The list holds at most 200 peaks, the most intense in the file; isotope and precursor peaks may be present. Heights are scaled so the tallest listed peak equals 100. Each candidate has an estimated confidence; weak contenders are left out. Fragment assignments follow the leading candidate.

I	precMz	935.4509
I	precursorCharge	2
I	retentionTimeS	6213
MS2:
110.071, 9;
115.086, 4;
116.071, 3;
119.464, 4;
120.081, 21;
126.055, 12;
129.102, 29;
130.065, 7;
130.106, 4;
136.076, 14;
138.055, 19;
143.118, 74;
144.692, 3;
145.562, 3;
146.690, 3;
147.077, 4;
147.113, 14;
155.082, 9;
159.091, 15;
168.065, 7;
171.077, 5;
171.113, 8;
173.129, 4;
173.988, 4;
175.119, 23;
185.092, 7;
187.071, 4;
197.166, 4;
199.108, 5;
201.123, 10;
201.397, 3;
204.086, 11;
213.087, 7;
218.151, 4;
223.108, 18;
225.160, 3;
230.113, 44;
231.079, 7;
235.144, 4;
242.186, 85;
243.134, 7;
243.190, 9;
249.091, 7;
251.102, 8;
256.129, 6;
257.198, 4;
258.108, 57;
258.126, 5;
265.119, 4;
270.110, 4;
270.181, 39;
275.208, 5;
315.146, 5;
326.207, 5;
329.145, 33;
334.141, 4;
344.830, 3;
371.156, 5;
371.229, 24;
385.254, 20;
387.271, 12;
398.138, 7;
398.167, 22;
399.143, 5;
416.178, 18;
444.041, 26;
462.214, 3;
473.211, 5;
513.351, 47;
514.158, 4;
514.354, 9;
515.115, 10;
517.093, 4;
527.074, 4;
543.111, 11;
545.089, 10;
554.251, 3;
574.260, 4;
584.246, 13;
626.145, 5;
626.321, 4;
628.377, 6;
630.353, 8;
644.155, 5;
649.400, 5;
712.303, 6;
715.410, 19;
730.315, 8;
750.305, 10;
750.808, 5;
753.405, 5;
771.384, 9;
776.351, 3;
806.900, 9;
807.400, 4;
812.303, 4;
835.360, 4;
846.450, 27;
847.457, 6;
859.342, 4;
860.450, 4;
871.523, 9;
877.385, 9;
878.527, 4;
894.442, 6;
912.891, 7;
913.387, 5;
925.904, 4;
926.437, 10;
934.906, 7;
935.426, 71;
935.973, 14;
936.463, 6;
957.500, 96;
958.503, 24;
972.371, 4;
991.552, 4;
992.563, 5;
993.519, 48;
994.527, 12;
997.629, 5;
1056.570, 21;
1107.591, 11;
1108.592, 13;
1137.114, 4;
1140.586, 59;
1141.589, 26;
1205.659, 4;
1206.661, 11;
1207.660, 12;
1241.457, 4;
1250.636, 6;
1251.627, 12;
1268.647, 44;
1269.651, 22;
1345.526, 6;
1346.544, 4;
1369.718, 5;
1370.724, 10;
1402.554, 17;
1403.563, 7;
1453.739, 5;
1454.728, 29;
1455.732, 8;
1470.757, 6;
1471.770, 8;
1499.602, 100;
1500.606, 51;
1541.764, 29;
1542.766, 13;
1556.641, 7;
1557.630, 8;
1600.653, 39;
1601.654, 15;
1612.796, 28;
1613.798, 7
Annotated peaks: y1 +R 175.119; y3 +PL 385.254; y4 +K 513.351; y5 +D 628.377; y6 +S 715.410; y7 +M 846.450; y8 +F 993.519; y9 +F 1140.586; y10 +Q 1268.647; y11 +W 1454.728; y12 +S 1541.764; y12²⁺ 771.384; y13 +A 1612.796; y13²⁺ 806.900; b2 +(cam)-AE 258.108; b3 +A 329.145; b4 +S 416.178; b6 +WQ 730.315; b7 +F 877.385; y10-H2O 1250.636; y10-NH3 1251.627; b4-H2O 398.167; b5-H2O 584.246; b6-H2O 712.303; a2 230.113; precursor-H2O²⁺ 926.437; int(WQF) 462.214; int(ASWQ) 473.211; imm. F 120.081; imm. W 159.091; y4 13C 514.354; y13²⁺ 13C 807.400; y7 13C 847.457; y8 13C 994.527; y9 13C 1141.589; y10 13C 1269.651; y11 13C 1455.732; y12 13C 1542.766; y13 13C 1613.798
Putative peptide: (cam)-AEASWQFFMSDKPLR
Confidence: 60%
Also possible: AE(cam)ASWQFFMSDKPLR [10%]
The peaks do not settle the modification site.
Measured neutral mass: 1868.887 Da

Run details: The analysed material came from Bos taurus. Sample conditions: material: rod outer segment membranes. The proteins underwent trypsin digestion. Instrument: Orbitrap Exploris 480 (fragmentation by HCD).